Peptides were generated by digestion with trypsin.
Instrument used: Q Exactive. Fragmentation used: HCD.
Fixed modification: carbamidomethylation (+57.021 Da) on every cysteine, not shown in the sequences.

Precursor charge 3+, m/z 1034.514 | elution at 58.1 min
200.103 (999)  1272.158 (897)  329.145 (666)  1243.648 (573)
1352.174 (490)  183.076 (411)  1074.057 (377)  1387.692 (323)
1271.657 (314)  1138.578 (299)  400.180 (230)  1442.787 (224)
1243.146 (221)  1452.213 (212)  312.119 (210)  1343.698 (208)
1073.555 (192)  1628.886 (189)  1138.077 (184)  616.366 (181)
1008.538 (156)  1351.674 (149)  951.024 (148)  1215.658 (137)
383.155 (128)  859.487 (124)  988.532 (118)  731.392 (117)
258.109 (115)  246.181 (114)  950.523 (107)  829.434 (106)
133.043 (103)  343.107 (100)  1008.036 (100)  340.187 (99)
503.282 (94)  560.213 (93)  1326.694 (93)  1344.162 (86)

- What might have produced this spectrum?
  AQEACGPLEMDSALSVVQNLEKDLQEVK, 99%

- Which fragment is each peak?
  y2: 246.181
y4: 503.282
y5: 616.366
y6: 731.392
y7: 859.487
y8: 988.532
y10: 1215.658
y12: 1442.787
y14: 1628.886
y17++: 950.523
y18++: 1008.036
y19++: 1073.555
y20++: 1138.077
y22++: 1243.146
y23++: 1271.657
y24++: 1351.674
b2: 200.103
b3: 329.145
b4: 400.180
b5: 560.213
y11-NH3: 1326.694
b2-NH3: 183.076
b3-NH3: 312.119
b4-NH3: 383.155
internal QE: 258.109
internal PLE: 340.187
immonium C(cam): 133.043
y17++ isotope: 951.024
y18++ isotope: 1008.538
y19++ isotope: 1074.057
y20++ isotope: 1138.578
y22++ isotope: 1243.648
y23++ isotope: 1272.158

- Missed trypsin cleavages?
  Missed sites: 1, after K22.

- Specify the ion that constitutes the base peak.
  m/z 200.103: b2, the first 2 residues (AQ), charge 1+.

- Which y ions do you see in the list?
  y2, y4, y5, y6, y7, y8, y10, y12, y14, y17, y18, y19, y20, y22, y23 and y24.

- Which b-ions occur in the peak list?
  b2, b3, b4 and b5.